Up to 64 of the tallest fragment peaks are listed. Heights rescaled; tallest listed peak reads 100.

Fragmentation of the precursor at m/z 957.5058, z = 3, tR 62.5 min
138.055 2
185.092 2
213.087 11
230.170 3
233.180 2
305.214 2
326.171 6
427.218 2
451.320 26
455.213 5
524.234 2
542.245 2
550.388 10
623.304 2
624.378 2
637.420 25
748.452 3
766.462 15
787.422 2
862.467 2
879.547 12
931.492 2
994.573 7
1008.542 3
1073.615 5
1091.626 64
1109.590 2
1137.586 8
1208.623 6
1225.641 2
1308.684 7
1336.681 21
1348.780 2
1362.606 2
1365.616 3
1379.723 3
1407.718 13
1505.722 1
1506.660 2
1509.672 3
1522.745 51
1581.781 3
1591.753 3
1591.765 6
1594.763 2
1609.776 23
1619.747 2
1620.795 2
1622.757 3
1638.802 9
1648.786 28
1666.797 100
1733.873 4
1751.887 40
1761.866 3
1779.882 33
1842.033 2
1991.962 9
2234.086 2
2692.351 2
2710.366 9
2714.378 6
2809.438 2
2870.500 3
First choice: (tmtpro)-YRPASEEAQADSGIPDLESVK(tmtpro) [almost certain]
Mods: a TMTpro tag on the N-terminus and a TMTpro tag on K21; Chemical formula: C112[13C]14H202N28[15N]4O43; Theoretical neutral mass: 2869.4955 Da; Precursor mass error: +0.0 ppm; Intensity explained: 90%; Bonds covered: 16 of 20; Source protein: Rho guanine nucleotide exchange factor 12 (Arhgef12, Q5BMA6); Protein positions: 1286-1306; Observed mass: 2869.496 Da
Peaks accounted for: [(185.092, "int(PD-CO)"), (213.087, "int(PD)"), (305.214, "whole tag"), (326.171, "int(IPD)"), (451.320, "y_1+"), (455.213, "int(PDLE)"), (542.245, "int(PDLES)"), (550.388, "y_2+"), (624.378, "b_2+"), (637.420, "y_3+"), (748.452, "y_4-H2O+"), (766.462, "y_4+"), (862.467, "b_5-NH3+"), (879.547, "y_5+"), (994.573, "y_6+"), (1008.542, "b_6+"), (1073.615, "y_7-H2O+"), (1091.626, "y_7+"), (1109.590, "a_7+"), (1137.586, "b_7+"), (1208.623, "b_8+"), (1308.684, "a_9+"), (1336.681, "b_9+"), (1379.723, "a_10+"), (1407.718, "b_10+"), (1505.722, "b_11-NH3+"), (1522.745, "b_11+"), (1581.781, "a_12+"), (1591.765, "b_12-H2O+"), (1609.776, "b_12+"), (1638.802, "a_13+"), (1648.786, "b_13-H2O+"), (1666.797, "b_13+"), (1751.887, "a_14+"), (1761.866, "b_14-H2O+"), (1779.882, "b_14+"), (1991.962, "b_16+"), (2234.086, "b_18+"), (2870.500, "prec+")]

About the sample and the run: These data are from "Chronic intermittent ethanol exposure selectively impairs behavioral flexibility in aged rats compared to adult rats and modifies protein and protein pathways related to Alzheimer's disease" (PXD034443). The sample analysed here came from Rattus norvegicus. Sample conditions: material: hippocampus; time: aged (70 weeks old at start); tmt mix: ethanol gavage and water gavage rats; fraction: 17. Digestion was done with trypsin. The instrument used was Q Exactive HF.